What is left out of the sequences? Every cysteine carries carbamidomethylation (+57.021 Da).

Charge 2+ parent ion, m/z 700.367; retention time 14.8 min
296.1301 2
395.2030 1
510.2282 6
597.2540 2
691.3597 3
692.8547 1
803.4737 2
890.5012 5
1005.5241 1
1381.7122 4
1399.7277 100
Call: none found
Neutral mass: 1398.719 Da

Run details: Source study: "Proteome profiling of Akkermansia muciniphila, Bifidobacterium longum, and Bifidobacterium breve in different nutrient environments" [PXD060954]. Sample species: Akkermansia muciniphila ATCC BAA-835. Recorded for this sample: strain: ATCC BAA-835; treatment: monoculture; medium: BHI base medium; material: cell pellet; time: 24 h. The digest was prepared with trypsin. Spectra from timsTOF Pro.